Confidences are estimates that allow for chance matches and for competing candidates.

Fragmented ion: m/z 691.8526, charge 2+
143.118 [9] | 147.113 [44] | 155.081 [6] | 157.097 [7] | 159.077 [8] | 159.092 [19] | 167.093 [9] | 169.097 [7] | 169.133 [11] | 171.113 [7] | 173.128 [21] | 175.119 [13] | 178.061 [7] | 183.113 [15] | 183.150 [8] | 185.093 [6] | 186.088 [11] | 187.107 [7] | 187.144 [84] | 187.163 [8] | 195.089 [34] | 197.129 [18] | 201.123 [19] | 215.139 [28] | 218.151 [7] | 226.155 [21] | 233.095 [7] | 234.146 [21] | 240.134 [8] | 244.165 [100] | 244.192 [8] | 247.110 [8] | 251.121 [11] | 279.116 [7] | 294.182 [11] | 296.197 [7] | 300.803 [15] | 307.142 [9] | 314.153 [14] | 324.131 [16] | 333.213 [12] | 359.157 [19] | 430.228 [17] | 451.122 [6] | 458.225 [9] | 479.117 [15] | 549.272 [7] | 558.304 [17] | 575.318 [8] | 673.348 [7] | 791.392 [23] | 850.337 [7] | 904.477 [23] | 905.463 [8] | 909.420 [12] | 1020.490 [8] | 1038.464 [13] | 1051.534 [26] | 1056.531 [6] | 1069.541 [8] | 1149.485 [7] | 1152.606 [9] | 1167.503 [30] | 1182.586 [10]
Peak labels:
147.113  y1+
575.318  y5+
791.392  y7+
904.477  y8+
1051.534  y9+
1182.586  y10+
201.123  b2+
183.113  b2-H2O+
314.153  b3-H2O+
173.128  a2+
Rank 1: VTMFLTDSNNIK
Confidence: secure, 99%
Theoretical neutral mass: 1381.6912 Da
Mass error: -0.4 ppm
Cleavages seen: 6 of 11
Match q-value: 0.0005
Source protein: Lysine--tRNA ligase (Kars1, Q5XIM7)
Location: 583-594
Order taken from the database: V1-T2, T6-D7, S8-I11

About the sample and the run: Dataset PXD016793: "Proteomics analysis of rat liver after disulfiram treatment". Derived from Rattus norvegicus. Sample details: strain: Sprague-Dawley; material: liver; treatment: none (standard diet alone); dose: 0 mg/kg body weight; medium: standard diet; time: 12 weeks. Cleaved with trypsin. Run on Q Exactive, fragmented with HCD.